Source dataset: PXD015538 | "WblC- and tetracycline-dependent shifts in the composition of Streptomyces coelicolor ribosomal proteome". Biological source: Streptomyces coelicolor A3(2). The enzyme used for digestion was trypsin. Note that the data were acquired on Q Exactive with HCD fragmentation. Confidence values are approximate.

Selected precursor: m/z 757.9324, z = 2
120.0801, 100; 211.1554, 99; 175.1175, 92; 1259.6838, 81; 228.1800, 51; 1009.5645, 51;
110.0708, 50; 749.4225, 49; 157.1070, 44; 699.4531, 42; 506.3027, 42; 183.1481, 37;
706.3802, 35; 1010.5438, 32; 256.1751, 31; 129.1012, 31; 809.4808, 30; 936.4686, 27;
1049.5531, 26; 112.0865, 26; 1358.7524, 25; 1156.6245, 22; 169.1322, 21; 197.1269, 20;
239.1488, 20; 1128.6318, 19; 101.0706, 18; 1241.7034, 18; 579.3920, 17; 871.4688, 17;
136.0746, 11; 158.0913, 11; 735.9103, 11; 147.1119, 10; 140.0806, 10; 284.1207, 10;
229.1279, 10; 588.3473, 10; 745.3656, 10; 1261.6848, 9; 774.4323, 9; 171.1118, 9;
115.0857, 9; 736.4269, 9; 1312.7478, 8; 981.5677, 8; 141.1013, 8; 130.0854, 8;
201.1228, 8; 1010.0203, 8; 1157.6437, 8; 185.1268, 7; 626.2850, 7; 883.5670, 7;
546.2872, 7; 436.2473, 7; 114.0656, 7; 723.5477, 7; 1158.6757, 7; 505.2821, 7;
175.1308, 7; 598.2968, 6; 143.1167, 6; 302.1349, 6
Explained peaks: 175.1175 -> y_1 | 506.3027 -> y_4 | 706.3802 -> y_6 | 936.4686 -> y_8 | 1049.5531 -> y_9 | 1259.6838 -> y_11 | 1358.7524 -> y_12 | 256.1751 -> b_2 | 579.3920 -> b_5 | 809.4808 -> b_7 | 1009.5645 -> b_9 | 505.2821 -> b_9 2+ | 1156.6245 -> b_10 | 157.1070 -> y_1-H2O | 158.0913 -> y_1-NH3 | 229.1279 -> y_2-NH3 | 239.1488 -> b_2-NH3 | 228.1800 -> a_2 | 981.5677 -> a_9 | 1128.6318 -> a_10 | 749.4225 -> parent-NH3 2+ | 169.1322 -> int. VP-CO | 185.1268 -> int. LA | 197.1269 -> int. VP | 112.0865 -> imm R-NH3 | 120.0801 -> imm F
Candidate: RVPIITEAEFLAR
How sure: firm, 99%
Alternative assignments: none
Molecular formula: C69H115N19O19
Precursor mass error: -7.5 ppm
Source protein: Ribonuclease E (SCO2599, Q9L1H8)